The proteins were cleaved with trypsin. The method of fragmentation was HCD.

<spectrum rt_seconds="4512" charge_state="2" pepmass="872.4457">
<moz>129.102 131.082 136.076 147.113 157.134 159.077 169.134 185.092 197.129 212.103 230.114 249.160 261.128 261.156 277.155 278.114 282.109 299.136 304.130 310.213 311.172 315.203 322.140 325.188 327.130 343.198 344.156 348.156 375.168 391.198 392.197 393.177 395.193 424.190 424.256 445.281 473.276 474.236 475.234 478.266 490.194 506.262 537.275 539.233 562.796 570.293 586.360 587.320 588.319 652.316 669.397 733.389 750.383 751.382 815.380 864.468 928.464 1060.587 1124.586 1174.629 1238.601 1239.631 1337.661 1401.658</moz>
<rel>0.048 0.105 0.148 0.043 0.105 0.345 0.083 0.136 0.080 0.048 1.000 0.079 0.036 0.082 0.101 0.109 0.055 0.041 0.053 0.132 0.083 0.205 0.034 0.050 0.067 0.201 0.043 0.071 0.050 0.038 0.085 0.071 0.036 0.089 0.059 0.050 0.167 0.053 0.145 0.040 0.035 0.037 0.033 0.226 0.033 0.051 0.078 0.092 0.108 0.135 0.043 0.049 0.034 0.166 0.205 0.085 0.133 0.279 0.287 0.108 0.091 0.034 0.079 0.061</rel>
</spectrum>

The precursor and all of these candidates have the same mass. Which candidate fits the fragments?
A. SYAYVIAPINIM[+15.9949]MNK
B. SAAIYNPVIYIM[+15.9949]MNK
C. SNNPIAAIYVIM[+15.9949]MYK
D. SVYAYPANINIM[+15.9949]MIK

SAAIYNPVIYIM[+15.9949]MNK, candidate B.

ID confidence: 98%
Ions assigned:
147.113 y1
261.156 y2
392.197 y3
539.233 y4
652.316 y5
815.380 y6
928.464 y7
1124.586 y9
562.796 y9++
159.077 b2
230.114 b3
343.198 b4
506.262 b5
129.102 y1-H2O
375.168 y3-NH3
475.234 y4-CH4SO
588.319 y5-CH4SO
751.382 y6-CH4SO
864.468 y7-CH4SO
1060.587 y9-CH4SO
1174.629 y10-CH4SO
212.103 b3-H2O
325.188 b4-H2O
131.082 a2
315.203 a4
478.266 a5
169.134 int(PV-CO)
197.129 int(PV)
249.160 int(IY-CO)
261.128 int(IM[+15.9949])
277.155 int(IY)
278.114 int(YN)
310.213 int(PVI)
311.172 int(NPV)
391.198 int(IYN)
424.190 int(YIM[+15.9949])
424.256 int(NPVI)
473.276 int(PVIY)
474.236 int(YNPV)
537.275 int(IYIM[+15.9949])
586.360 int(PVIYI)
136.076 Y immonium